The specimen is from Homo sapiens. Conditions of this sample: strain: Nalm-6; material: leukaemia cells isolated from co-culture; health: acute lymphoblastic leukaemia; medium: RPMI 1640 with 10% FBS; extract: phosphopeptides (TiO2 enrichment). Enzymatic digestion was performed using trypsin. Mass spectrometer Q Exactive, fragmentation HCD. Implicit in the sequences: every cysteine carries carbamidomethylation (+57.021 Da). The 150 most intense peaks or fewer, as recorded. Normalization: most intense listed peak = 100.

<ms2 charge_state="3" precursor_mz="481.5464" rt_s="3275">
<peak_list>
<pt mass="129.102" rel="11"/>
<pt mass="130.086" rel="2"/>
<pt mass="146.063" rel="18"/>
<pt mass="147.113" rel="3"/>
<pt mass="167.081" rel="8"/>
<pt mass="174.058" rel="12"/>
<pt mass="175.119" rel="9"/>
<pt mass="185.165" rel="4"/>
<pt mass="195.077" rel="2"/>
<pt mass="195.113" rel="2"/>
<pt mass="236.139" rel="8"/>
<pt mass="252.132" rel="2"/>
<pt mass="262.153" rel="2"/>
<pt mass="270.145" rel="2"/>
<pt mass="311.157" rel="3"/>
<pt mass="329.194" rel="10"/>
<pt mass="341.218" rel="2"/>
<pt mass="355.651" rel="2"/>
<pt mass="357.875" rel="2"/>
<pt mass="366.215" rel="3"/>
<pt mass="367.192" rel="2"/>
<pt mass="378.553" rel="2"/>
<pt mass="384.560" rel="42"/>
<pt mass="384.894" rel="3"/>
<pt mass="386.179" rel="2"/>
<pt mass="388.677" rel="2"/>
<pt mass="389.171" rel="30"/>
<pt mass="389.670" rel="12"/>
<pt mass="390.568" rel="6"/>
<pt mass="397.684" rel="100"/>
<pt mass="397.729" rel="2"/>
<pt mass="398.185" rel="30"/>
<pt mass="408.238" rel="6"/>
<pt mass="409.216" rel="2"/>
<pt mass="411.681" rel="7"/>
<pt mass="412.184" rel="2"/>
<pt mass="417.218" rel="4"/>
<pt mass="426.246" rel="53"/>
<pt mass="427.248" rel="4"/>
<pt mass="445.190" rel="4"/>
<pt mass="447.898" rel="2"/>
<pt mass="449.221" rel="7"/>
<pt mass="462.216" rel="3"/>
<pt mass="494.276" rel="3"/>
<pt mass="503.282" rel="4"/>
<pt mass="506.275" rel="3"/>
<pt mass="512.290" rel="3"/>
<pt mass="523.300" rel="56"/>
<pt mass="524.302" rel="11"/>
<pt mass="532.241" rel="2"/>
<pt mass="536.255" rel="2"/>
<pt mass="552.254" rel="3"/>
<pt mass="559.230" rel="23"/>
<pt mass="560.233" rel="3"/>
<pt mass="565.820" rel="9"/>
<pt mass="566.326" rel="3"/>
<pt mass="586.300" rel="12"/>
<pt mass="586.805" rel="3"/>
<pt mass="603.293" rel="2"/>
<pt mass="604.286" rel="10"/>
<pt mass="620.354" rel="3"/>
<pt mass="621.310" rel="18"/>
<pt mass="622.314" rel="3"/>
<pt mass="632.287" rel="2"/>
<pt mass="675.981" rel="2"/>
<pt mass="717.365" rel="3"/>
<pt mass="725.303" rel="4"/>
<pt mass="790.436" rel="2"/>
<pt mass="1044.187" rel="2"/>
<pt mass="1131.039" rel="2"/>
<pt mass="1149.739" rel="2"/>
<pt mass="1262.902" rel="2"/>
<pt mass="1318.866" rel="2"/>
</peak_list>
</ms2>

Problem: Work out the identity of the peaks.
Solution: 175.119 (y1) | 329.194 (y3) | 426.246 (y4) | 523.300 (y5) | 262.153 (y5++) | 620.354 (y6) | 174.058 (b1) | 445.190 (b3) | 559.230 (b4) | 408.238 (y4-H2O) | 409.216 (y4-NH3) | 506.275 (y5-NH3) | 586.300 (y11-H3PO4++) | 725.303 (b6-H3PO4) | 411.681 (b7-H3PO4++) | 146.063 (a1) | 252.132 (internal PPG) | 386.179 (internal DRN) | 412.184 (b7-H3PO4++ isotope) | 427.248 (y4 isotope) | 524.302 (y5 isotope) | 560.233 (b4 isotope) | 586.805 (y11-H3PO4++ isotope)

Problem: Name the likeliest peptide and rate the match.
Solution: (+42.01)-MDRNPS(+79.97)PPPPGR (confidence 0.99)

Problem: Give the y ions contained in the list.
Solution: y1, y3, y4, y5 and y6.